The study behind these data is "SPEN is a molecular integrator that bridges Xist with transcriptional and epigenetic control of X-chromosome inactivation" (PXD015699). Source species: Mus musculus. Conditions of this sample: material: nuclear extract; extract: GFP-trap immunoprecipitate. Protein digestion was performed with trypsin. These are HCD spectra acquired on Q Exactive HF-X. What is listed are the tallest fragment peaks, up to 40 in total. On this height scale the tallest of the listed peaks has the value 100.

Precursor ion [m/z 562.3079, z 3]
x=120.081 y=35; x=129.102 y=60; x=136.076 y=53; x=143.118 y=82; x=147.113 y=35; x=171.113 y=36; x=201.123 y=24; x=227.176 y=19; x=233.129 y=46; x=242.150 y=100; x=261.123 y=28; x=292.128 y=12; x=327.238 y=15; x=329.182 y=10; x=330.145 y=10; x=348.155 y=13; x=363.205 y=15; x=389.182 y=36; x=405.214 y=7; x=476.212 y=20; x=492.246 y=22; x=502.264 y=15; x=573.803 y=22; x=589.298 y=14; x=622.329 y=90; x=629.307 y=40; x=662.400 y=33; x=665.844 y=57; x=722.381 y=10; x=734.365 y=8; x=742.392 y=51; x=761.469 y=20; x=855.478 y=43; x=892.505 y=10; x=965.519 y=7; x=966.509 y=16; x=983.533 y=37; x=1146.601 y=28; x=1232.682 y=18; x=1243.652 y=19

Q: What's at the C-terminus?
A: K, lysine.

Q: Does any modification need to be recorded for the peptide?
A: No, nothing to report.

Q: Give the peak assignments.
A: [(147.113, "y1"), (363.205, "y3"), (492.246, "y4"), (629.307, "y5"), (742.392, "y6"), (855.478, "y7"), (983.533, "y8"), (1146.601, "y9"), (573.803, "y9(2+)"), (1243.652, "y10"), (622.329, "y10(2+)"), (665.844, "y11(2+)"), (722.381, "y12(2+)"), (242.150, "b3"), (129.102, "y1-18"), (965.519, "y8-18"), (966.509, "y8-17"), (201.123, "int LS"), (227.176, "int LL"), (233.129, "int PY-28"), (261.123, "int PY"), (292.128, "int YQ"), (330.145, "int SPY-18"), (348.155, "int SPY"), (389.182, "int PYQ"), (405.214, "int YQI"), (476.212, "int SPYQ"), (502.264, "int PYQI"), (136.076, "immonium Y")]

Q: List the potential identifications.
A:
#1 AGLLSPYQILHECLK	99%
Probably mixed in: AVITEEFKVPDKMVGFIIGR (4+, m/z 563.07): b2 171.113, y6 662.400, y7 761.469, y8 892.505, y11 1232.682